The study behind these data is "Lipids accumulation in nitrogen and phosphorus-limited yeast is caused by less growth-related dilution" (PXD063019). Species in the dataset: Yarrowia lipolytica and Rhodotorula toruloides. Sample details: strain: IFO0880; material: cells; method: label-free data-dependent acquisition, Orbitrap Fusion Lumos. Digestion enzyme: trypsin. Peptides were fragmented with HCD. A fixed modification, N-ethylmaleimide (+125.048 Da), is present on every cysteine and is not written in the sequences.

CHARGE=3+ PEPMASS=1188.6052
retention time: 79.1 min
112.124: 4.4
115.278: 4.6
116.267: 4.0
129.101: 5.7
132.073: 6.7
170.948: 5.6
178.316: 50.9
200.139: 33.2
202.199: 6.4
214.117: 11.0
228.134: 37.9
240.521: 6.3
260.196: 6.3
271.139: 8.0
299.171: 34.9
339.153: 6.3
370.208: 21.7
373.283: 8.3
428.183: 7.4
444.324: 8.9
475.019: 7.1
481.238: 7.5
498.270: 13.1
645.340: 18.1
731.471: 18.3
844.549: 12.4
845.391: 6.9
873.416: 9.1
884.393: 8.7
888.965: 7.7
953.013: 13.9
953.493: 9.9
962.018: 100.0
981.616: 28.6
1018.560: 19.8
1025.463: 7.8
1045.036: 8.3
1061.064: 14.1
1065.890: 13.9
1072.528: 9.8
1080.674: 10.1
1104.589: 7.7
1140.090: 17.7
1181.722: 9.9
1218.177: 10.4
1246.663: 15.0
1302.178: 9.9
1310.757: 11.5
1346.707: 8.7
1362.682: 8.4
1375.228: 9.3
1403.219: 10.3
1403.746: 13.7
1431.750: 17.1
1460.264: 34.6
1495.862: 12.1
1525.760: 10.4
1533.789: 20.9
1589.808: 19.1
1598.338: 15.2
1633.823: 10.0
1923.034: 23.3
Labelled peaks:
- y2, 260.20
- y3, 373.28
- y4, 444.32
- y7, 731.47
- y8, 844.55
- y9, 981.62
- y10, 1080.67
- y11, 1181.72
- y12, 1310.76
- y14, 1495.86
- y18, 1923.03
- y18^2, 962.02
- y19^2, 1018.56
- y21^2, 1104.59
- y22^2, 1140.09
- y25^2, 1246.66
- y29^2, 1403.22
- y30^2, 1431.75
- y31^2, 1460.26
- y32^2, 1533.79
- b2, 228.13
- b3, 299.17
- b4, 370.21
- b5, 498.27
- b6, 645.34
- b10, 873.42
- b12, 1072.53
- y1-H2O, 129.10
- y18-H2O^2, 953.01
- y18-NH3^2, 953.49
- y26-NH3^2, 1302.18
- b5-NH3, 481.24
- a2, 200.14
- int. AAQ, 271.14
- int. PTND, 428.18
Proposed peptides:
1. NIAAQFGGGGAQGGVAGDIPTNDNAETVHISSLALLK, secure, 99%
Monoisotopic mass: 3562.8016 Da | Share of listed intensity explained: 69% | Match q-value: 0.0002 | From protein: RHTO0S29e01200g1_1 (RHTO0S_29e01200g, A0A061BI74) | Organism: Rhodotorula toruloides | Observed mass: 3562.794 Da